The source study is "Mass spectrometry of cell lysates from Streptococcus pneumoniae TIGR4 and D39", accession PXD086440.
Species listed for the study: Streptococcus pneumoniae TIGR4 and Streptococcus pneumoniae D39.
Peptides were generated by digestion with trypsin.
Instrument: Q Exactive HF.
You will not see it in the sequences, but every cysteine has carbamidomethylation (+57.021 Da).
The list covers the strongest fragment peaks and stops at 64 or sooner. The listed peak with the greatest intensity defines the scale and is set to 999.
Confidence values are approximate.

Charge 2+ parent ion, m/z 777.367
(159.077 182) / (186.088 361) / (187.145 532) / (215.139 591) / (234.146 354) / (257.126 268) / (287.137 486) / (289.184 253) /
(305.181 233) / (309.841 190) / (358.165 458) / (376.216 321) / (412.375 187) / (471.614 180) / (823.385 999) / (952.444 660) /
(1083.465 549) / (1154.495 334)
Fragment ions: y2 234.146, y3 305.181, y4 376.216, y9 823.385, y10 952.444, y11 1083.465, y12 1154.495, b2 215.139, a2 187.145, int. TG 159.077
Hits:
1. ITGQAMEGGGFEAASK | high, 99%
Monoisotopic mass: 1552.7192 Da
Intensity explained: 67%
Bond coverage: 8 of 15